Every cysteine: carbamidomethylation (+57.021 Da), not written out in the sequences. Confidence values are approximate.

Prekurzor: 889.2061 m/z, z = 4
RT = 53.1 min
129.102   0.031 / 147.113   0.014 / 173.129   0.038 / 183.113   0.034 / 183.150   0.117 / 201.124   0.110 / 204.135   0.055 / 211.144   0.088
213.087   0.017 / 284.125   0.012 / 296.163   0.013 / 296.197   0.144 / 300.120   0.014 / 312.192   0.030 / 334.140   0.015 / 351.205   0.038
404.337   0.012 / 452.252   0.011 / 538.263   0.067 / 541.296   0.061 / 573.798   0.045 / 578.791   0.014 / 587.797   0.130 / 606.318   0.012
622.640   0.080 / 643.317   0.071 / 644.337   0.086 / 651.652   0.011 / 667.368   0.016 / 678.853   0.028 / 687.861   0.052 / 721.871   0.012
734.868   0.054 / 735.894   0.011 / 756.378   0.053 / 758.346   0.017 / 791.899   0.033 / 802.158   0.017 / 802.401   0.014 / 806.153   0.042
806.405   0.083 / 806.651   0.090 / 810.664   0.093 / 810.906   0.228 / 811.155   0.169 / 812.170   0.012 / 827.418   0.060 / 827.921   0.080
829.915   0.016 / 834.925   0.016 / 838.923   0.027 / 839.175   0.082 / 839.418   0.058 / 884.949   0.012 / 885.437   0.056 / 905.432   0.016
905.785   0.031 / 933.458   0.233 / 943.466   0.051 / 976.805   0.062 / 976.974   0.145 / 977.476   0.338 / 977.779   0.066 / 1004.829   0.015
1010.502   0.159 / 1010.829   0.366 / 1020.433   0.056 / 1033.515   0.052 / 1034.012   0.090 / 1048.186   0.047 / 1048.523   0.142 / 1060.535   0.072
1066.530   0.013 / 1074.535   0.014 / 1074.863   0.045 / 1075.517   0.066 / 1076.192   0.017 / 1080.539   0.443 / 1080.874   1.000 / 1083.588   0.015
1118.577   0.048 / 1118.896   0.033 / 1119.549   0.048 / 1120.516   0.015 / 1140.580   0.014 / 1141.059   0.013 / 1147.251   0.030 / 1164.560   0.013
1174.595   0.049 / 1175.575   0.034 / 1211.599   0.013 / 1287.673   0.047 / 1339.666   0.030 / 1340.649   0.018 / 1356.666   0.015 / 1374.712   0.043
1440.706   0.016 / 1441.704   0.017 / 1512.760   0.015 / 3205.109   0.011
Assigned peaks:
147.113,y1
204.135,y2
351.205,y3
452.252,y4
541.296,y9(2+)
1339.666,y11
1440.706,y12
756.378,y13(2+)
791.899,y14(2+)
827.418,y15(2+)
933.458,y17(2+)
622.640,y17(3+)
976.974,y18(2+)
651.652,y18(3+)
1033.515,y19(2+)
976.805,y26(3+)
1010.502,y27(3+)
1048.186,y28(3+)
1080.539,y29(3+)
838.923,y30(4+)
1147.251,y31(3+)
201.124,b2
129.102,y1-H2O
1074.535,y20-NH3(2+)
183.113,b2-H2O
296.197,b3-H2O
173.129,a2
284.125,int PDA
300.120,int SPD
312.192,int PLT
827.921,y15(2+)+i
839.175,y30(4+)+i
977.476,y18(2+)+i
1010.829,y27(3+)+i
1034.012,y19(2+)+i
1048.523,y28(3+)+i
1080.874,y29(3+)+i
1441.704,y12+i
Sequence: LSLPLTTNYRDNVISPDAAATEEPRTFQTFGK isolated at M+1 (prob. 80%); alternatively another sequence or form (prob. 20%)

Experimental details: The specimen is from Homo sapiens. Proteolytic enzyme: trypsin. Fragmented by HCD.